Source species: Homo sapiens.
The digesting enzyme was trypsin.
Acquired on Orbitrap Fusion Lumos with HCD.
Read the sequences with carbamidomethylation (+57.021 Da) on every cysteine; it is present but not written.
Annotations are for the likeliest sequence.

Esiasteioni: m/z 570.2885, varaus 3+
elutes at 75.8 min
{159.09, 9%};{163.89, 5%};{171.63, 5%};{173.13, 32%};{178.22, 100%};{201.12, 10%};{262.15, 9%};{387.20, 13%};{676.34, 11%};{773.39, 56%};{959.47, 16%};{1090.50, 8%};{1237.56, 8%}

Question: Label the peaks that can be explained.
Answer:
262.15  y2 +SR
676.34  y5 +GK[GG]D
773.39  y6 +P
387.20  y6 2+
959.47  y7 +W
1090.50  y8 +M
1237.56  y9 +F
201.12  b2 +SL
173.13  a2
159.09  imm. W

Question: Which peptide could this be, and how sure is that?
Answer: SLTAVFMWPGK[GG]DSR 99%

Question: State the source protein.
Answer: Equilibrative nucleoside transporter 1 (SLC29A1, Q99808), residues 346 to 359.

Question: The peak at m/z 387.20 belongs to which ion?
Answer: Ion y6 2+ is the peak at m/z 387.20: the last 6 residues (PGKDSR), charge 2+.

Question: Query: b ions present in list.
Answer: b2.